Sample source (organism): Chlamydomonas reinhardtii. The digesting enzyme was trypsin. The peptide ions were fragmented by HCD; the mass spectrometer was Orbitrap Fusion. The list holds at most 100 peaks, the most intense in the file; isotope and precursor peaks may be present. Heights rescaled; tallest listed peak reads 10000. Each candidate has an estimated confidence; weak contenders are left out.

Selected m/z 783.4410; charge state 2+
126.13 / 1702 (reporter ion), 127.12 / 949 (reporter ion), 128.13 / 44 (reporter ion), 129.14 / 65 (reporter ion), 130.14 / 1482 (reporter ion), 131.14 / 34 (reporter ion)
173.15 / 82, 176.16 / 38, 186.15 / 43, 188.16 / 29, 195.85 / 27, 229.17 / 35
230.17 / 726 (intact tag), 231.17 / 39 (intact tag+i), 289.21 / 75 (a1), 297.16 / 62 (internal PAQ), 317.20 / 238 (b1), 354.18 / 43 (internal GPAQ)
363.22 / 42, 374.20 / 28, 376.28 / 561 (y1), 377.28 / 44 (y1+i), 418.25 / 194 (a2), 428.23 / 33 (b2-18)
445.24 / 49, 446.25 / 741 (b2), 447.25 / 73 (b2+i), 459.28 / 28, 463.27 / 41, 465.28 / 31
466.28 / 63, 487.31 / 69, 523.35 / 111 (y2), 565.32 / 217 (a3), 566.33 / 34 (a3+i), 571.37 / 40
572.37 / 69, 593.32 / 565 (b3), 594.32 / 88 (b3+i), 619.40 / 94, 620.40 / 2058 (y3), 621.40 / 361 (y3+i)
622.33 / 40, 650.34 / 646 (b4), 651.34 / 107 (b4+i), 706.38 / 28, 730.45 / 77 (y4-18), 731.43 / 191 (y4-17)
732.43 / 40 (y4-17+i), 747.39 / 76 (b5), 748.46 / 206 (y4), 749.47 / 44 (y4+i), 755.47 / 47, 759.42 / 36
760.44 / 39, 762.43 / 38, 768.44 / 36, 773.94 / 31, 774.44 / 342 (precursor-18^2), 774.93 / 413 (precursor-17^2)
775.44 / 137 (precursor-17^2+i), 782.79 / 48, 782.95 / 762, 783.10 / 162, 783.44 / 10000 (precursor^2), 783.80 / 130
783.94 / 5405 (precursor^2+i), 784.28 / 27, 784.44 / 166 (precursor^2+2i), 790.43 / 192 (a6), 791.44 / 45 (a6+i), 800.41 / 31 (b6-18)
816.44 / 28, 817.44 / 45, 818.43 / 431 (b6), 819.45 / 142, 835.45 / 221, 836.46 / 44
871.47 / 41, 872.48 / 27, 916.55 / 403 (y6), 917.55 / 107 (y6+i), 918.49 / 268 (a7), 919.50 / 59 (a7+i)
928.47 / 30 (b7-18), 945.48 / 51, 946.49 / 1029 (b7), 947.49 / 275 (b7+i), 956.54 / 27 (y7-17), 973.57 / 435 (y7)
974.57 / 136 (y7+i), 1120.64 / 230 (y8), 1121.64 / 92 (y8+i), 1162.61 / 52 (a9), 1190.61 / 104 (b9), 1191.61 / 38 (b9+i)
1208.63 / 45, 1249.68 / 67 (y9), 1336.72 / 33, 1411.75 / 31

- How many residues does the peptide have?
  Its length is 10 residues.

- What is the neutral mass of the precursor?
  1564.867 Da. Working: subtract the proton mass 1.00728 from the m/z, then multiply by 2.

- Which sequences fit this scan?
  - [TMT6plex]-SEFGPAQPFK[TMT6plex] - high

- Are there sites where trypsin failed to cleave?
  Missed sites: 0.

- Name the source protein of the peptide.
  Adenosylhomocysteinase (CHLRE_03g204250v5, A8IXE0), residues 43 to 52.

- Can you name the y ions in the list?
  y1, y2, y3, y4, y6, y7, y8 and y9.

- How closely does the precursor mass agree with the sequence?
  Compared with the calculated m/z (783.4400), the error amounts to +1.2 ppm.